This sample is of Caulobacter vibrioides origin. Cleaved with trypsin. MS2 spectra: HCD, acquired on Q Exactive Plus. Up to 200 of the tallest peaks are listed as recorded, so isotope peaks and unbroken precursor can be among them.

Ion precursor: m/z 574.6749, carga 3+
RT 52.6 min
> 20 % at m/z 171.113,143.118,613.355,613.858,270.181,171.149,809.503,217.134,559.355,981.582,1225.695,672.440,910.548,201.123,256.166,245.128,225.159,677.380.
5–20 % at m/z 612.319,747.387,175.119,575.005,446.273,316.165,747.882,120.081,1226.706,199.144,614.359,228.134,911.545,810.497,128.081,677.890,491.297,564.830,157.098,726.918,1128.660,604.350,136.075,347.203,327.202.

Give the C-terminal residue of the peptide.
Arginine (R)

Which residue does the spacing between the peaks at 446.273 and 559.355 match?
Gap 113.082: leucine or isoleucine (L/I), residue mass 113.084.

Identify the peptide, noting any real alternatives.
AVVVGAPFATHLIVTAR (very strong, 99%)

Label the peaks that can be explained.
175.119 [y1], 347.203 [y3], 446.273 [y4], 559.355 [y5], 672.440 [y6], 809.503 [y7], 910.548 [y8], 981.582 [y9], 491.297 [y9^2+], 1128.660 [y10], 564.830 [y10^2+], 1225.695 [y11], 613.355 [y11^2+], 677.380 [y13^2+], 726.918 [y14^2+], 171.113 [b2], 270.181 [b3], 604.350 [y11-H2O^2+], 143.118 [a2], 157.098 [int(VG)], 171.149 [int(VV-CO)], 199.144 [int(VV)], 201.123 [int(VT)], 217.134 [int(PF-CO)], 228.134 [int(VGA)], 245.128 [int(PF)], 256.166 [int(VVG)], 316.165 [int(APF)], 327.202 [int(VVGA)], 120.081 [immonium F], 613.858 [y11^2+ 13C], 614.359 [y11^2+ 13C2], 911.545 [y8 13C], 1226.706 [y11 13C]